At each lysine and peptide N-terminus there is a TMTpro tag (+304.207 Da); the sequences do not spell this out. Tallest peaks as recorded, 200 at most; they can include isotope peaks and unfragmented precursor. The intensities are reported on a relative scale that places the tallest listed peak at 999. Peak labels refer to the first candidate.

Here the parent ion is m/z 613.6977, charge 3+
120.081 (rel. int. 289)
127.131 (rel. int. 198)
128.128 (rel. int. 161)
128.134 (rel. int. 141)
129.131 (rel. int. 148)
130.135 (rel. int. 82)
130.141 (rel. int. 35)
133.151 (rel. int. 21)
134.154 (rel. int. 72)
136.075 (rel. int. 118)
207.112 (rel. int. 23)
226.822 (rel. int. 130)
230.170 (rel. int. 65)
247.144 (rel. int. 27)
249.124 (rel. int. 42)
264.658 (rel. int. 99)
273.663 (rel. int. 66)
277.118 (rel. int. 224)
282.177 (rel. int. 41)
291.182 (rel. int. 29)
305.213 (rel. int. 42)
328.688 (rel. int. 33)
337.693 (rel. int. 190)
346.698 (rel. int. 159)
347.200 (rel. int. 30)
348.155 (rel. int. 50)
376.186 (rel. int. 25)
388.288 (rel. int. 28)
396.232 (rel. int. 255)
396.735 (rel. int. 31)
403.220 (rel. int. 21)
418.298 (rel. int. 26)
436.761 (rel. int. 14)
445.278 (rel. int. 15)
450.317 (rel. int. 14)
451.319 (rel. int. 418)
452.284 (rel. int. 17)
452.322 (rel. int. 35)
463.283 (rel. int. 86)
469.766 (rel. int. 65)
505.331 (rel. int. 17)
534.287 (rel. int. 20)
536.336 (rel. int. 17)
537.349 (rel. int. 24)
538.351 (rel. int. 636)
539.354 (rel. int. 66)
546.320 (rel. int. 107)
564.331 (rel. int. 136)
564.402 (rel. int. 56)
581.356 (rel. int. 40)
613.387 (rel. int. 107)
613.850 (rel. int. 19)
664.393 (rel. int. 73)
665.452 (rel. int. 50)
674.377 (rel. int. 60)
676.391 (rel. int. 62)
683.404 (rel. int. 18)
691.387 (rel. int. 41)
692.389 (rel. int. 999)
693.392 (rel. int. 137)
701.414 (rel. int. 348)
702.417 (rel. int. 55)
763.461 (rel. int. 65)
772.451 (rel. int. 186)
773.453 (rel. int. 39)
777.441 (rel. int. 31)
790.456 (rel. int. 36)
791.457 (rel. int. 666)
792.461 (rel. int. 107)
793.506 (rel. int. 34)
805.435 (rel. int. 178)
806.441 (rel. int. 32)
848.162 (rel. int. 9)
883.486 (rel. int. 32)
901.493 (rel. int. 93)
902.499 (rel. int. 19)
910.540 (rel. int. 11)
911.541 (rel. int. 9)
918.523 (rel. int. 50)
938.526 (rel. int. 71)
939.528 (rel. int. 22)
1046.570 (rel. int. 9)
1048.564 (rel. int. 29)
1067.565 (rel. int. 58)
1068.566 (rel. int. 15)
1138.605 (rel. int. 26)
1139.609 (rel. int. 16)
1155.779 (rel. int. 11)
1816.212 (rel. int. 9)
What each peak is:
reporter: 127.131
reporter: 128.128
reporter: 128.134
reporter: 129.131
reporter: 130.135
reporter: 130.141
reporter: 133.151
reporter: 134.154
tag ion: 305.213
b1: 418.298
y1: 451.319
y6-H2O 2+: 452.284
y1 isotope: 452.322
b2: 505.331
y2: 564.402
y3: 665.452
b4: 676.391
a5: 777.441
y5: 793.506
b5: 805.435
b5 isotope: 806.441
b6-NH3: 901.493
b6-NH3 isotope: 902.499
b6: 918.523
b7: 1046.570
Leading candidate: LSGNEIQGATLK (90%)
Error: -2.5 ppm
Bonds covered: 9 of 11
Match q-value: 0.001
Organism: Bdellovibrio bacteriovorus
Measured neutral mass: 1838.071 Da
Residues the ladder does not order: G3-N4, G8-A9
Likely co-fragmented peptide: GTTQVFEAYSK, 3+, precursor 613.68. Ions: b2 463.283, y2 538.351, b3 564.331, b4 692.389, y3 701.414, y4 772.451, b5 791.457, b6 938.526, y6 1048.564, b7 1067.565, b8 1138.605

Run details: The sample was obtained from Bdellovibrio bacteriovorus HD100. Sample details: strain: HD100 and K-12 MG1655; material: cell pellet; genotype: wild type; medium: Ca/HEPES buffer. The protease here was trypsin. Instrument of acquisition: Orbitrap Fusion Lumos.